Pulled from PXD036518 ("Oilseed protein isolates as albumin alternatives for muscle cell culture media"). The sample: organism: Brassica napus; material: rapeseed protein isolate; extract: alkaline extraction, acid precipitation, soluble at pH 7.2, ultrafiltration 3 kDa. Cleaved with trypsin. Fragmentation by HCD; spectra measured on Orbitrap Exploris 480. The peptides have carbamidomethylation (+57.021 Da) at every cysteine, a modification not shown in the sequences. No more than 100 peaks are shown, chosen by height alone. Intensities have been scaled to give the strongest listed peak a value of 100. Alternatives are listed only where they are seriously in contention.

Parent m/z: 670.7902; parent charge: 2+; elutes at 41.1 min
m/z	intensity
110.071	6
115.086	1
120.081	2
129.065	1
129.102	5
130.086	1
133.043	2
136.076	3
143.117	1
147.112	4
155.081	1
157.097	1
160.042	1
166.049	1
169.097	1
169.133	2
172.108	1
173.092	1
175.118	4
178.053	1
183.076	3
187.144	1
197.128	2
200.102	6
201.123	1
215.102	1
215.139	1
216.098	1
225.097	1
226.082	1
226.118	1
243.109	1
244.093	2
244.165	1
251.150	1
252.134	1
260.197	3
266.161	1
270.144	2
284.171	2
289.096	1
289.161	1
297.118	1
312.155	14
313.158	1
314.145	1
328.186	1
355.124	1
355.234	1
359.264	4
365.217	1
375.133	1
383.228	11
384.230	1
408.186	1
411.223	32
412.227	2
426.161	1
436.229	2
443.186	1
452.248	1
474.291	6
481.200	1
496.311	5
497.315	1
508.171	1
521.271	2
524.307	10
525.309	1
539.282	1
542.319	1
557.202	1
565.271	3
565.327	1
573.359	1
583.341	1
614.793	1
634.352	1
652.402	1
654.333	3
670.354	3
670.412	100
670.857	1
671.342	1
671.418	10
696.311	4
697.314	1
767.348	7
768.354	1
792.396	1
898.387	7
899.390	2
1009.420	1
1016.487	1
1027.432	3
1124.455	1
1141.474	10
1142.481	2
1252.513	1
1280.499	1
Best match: AQNEMAMEFNR
Match probability: 0.99
Competing matches: -
Calculated mass: 1339.5649 Da
Precursor mass error: +0.7 ppm
Cleavages seen: 9 of 10
Labelled peaks:
1141.474: y9
767.348: y6
898.387: y7
200.102: b2
696.311: y5
175.118: y1
183.076: b2-NH3
565.271: y4
1027.432: y8
1142.481: y9 iso1
120.081: Imm-F
899.390: y7 iso1
436.229: y3
314.145: b3
768.354: y6 iso1
1124.455: y9-NH3
443.186: b4
297.118: b3-NH3
557.202: b5-NH3
172.108: a2
697.314: y5 iso1
1252.513: y10-NH3
1009.420: y8-H2O
375.133: int. NEM
289.161: y2
426.161: b4-NH3